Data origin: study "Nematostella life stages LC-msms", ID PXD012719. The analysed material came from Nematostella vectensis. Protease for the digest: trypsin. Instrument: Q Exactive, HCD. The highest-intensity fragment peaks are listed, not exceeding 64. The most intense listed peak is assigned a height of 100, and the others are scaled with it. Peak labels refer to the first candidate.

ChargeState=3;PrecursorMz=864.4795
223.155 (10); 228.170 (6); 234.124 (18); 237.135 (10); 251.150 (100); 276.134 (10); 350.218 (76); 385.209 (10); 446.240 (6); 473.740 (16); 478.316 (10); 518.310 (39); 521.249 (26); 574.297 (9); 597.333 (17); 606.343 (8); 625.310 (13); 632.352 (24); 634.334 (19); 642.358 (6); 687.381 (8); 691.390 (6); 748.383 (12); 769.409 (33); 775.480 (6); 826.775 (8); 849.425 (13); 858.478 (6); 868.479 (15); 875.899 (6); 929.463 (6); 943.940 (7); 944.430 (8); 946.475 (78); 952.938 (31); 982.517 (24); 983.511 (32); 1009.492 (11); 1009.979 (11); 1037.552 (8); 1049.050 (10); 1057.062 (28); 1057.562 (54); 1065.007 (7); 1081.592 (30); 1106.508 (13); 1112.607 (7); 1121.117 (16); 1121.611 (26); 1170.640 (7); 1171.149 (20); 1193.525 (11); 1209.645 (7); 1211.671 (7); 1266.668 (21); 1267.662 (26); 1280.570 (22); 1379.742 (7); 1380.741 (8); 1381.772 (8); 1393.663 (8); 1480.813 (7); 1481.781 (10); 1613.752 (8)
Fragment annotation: {"518.31": "y4", "632.35": "y5 +N", "769.41": "y6 +H", "385.21": "y6²⁺", "868.48": "y7 +V", "982.52": "y8 +N", "1081.59": "y9 +V", "1209.65": "y10 +Q", "1266.67": "y11 +G", "1379.74": "y12 +L", "1480.81": "y13 +T", "1057.06": "y19²⁺", "1121.12": "y20²⁺ +K", "1170.64": "y21²⁺ +V", "251.15": "b2 +LH", "350.22": "b3 +V", "478.32": "b4 +K", "775.48": "b7 +PSI", "1211.67": "b11", "606.34": "b11²⁺", "1381.77": "b13 +LG", "691.39": "b13²⁺", "1112.61": "y20-NH3²⁺", "597.33": "b11-H2O²⁺", "223.16": "a2", "858.48": "precursor-NH3³⁺", "228.17": "VK internal", "237.14": "HV internal", "983.51": "y8 13C", "1057.56": "y19²⁺ 13C", "1121.61": "y20²⁺ 13C", "1171.15": "y21²⁺ 13C", "1267.66": "y11 13C", "1380.74": "y12 13C"}
Proposed peptide: LHVKPSISTFTLGQVNVHNPFVR as its M+1 isotope
Conf.: good
Close rivals: none found
Monoisotopic mass: 2589.4180 Da
Share of listed intensity explained: 63%
Bonds covered: 14 of 22
Taxon: Nematostella vectensis
Order not fixed by the main ion series: L1-H2, P5-I7, S8-F10, P20-R23